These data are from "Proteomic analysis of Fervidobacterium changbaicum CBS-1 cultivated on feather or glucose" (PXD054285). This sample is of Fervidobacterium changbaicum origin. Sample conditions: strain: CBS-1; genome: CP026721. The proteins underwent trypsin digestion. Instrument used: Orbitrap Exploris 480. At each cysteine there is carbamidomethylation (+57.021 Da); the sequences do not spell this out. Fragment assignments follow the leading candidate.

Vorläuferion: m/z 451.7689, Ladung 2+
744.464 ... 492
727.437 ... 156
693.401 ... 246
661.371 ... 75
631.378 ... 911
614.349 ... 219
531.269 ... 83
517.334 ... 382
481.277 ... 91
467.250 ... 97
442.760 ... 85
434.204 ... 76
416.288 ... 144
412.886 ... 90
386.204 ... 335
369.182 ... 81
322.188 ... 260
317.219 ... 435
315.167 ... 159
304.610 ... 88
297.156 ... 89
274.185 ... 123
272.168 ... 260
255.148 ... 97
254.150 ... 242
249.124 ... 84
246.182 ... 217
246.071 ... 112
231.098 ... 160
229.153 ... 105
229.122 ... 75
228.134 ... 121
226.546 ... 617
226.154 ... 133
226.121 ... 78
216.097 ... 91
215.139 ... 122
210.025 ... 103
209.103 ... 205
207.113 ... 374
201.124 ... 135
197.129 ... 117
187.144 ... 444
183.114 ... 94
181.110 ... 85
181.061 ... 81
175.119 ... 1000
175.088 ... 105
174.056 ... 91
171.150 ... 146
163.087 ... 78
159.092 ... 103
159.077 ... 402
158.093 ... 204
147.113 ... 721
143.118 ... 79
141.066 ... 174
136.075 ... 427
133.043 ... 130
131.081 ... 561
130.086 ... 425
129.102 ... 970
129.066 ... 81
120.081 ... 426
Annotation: 129.102 (y1-H2O) | 130.086 (y1-NH3) | 131.081 (a2) | 141.066 (b2-H2O) | 147.113 (y1) | 159.077 (b2) | 183.114 (int(TV-H2O)) | 187.144 (int(TL-CO)) | 197.129 (int(TL-H2O)) | 201.124 (int(TV)) | 215.139 (int(TL)) | 216.097 (int(NT)) | 228.134 (int(LN)) | 229.153 (y2-NH3) | 246.182 (y2) | 254.150 (b3-H2O) | 297.156 (int(NTV-H2O)) | 315.167 (int(NTV)) | 317.219 (y3) | 369.182 (b4-NH3) | 386.204 (b4) | 416.288 (y4) | 442.760 (precursor-H2O 2+) | 517.334 (y5) | 614.349 (y6-NH3) | 631.378 (y6) | 727.437 (y7-NH3) | 744.464 (y7)
Ranked matches:
- GTLNTVAVK: confident, 99%
Molecular formula: C39H71N11O13; Mass error: -0.0 ppm; Bonds covered: 7 of 8; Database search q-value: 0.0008; Protein match: Chaperonin GroEL (groL, A0ABX5QTC8); Protein positions: 267-275; Order not shown by the fragments: G1-T2